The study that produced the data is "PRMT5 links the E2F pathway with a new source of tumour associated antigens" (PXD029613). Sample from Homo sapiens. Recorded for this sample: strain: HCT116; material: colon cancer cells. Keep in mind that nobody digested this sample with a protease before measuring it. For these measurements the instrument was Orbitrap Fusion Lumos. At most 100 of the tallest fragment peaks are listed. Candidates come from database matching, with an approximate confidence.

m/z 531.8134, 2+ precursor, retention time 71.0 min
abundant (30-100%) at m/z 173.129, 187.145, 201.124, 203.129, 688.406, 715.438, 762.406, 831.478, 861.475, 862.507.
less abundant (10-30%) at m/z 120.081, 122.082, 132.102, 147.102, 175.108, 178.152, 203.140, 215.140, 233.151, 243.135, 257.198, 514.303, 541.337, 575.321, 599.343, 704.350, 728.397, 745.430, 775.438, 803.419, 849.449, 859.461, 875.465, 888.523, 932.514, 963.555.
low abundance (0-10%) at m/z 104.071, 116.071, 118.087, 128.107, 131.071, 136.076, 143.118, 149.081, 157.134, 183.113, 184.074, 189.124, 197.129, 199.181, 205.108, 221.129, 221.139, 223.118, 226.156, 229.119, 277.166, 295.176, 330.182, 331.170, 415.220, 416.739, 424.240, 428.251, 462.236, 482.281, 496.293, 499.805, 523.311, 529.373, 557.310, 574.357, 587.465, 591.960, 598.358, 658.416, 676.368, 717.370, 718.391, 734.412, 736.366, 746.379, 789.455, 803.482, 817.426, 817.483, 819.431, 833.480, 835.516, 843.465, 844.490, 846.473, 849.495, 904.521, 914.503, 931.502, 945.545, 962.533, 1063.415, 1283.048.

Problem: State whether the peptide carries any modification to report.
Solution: No, there is none to report.

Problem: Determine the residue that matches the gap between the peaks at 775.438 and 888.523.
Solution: The residue mass of leucine or isoleucine (L/I) is 113.084, which matches the gap of 113.085.

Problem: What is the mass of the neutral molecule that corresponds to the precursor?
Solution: Multiplying (m/z − 1.00728) by 2 gives a neutral mass of 1061.612 Da.

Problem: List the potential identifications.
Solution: VTFGEKLLGV [very high]

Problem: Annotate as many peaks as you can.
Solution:
m/z 118.087: y_1
m/z 175.108: y_2
m/z 529.373: y_5
m/z 658.416: y_6
m/z 715.438: y_7
m/z 862.507: y_8
m/z 963.555: y_9
m/z 482.281: y_9^2
m/z 201.124: b_2
m/z 775.438: b_7
m/z 888.523: b_8
m/z 945.545: b_9
m/z 844.490: y_8-H2O
m/z 183.113: b_2-H2O
m/z 330.182: b_3-H2O
m/z 173.129: a_2
m/z 428.251: internal-GEKL
m/z 462.236: internal-FGEK
m/z 120.081: F immonium

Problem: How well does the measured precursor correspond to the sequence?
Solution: Expected m/z 531.8133; deviation +0.1 ppm.

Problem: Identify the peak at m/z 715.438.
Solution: m/z 715.438 = y_7; the last 7 residues (GEKLLGV), charge 1+.

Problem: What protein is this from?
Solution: Large neutral amino acids transporter small subunit 2 (SLC7A8, Q9UHI5), residues 304 to 313.